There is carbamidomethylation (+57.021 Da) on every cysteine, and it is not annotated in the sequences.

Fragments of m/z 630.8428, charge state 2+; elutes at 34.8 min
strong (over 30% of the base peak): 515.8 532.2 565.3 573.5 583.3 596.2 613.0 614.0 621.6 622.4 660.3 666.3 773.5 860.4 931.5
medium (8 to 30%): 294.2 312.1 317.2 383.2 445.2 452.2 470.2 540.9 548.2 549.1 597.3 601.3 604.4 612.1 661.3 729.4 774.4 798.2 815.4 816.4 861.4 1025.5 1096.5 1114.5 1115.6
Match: ETVASIQSQVAK
Probability: 0.99
Other candidates: nothing close
Theoretical neutral mass: 1259.6721 Da; Intensity explained: 57%; Cleavages seen: 9 of 11; Neutral mass: 1259.671 Da; Order not fixed by the main ion series: E1-T2, V10-A11
What each peak is:
y3: 317.2
y4: 445.2
y5: 532.2
y6: 660.3
y7: 773.5
y8: 860.4
y9: 931.5
y10(2+): 515.8
b6: 601.3
b7: 729.4
b11: 1114.5
b3-H2O: 312.1
b4-H2O: 383.2
b5-H2O: 470.2
b6-H2O: 583.3
b8-H2O: 798.2
b10-H2O: 1025.5
b11-H2O: 1096.5
prec-H2O(2+): 621.6
y6 iso1: 661.3
y7 iso1: 774.4
y8 iso1: 861.4

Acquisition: Digestion of the proteins employed trypsin. Fragmentation mode: CID. The fragment scans are low resolution (about ±0.5 m/z).